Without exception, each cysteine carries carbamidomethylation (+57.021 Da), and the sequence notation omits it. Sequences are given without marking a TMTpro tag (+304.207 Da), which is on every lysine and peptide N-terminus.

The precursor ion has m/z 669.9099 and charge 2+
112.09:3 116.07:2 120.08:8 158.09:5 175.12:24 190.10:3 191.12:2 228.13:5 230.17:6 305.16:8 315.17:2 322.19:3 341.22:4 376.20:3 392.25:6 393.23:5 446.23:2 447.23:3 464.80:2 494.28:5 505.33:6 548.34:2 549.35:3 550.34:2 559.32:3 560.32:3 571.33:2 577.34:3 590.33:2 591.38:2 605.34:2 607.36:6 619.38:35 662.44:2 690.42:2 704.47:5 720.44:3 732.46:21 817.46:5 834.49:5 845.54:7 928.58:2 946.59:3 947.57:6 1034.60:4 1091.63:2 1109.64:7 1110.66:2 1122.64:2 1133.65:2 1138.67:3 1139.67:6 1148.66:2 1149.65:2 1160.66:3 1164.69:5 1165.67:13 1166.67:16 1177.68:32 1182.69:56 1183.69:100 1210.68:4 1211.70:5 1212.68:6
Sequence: SLNILTAFR - very high, 99%
Calculated mass: 1337.7992 Da
Precursor mass error: +4.5 ppm
Explained intensity: 36%
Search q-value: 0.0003
Protein: Endoplasmic reticulum resident protein 29 (Erp29, P57759)
Location: 245-253
Neutral mass: 1337.805 Da
Interpreted peaks: 112.09 is imm(R-NH3); 120.08 is imm(F); 158.09 is y1-NH3; 175.12 is y1; 305.16 is y2-NH3; 322.19 is y2; 341.22 is int LNI; 376.20 is y3-NH3; 392.25 is b1; 393.23 is y3; 494.28 is y4; 505.33 is b2; 590.33 is y5-NH3; 591.38 is a3; 607.36 is y5; 619.38 is b3; 704.47 is a4; 720.44 is y6; 732.46 is b4; 817.46 is y7-NH3; 834.49 is y7; 845.54 is b5; 928.58 is b6-H2O; 946.59 is b6; 947.57 is y8

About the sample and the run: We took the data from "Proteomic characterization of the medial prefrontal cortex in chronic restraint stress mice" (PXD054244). Sample from Mus musculus. Recorded for this sample: material: medial prefrontal cortex. The proteins had been digested by trypsin. MS used: Orbitrap Fusion Lumos.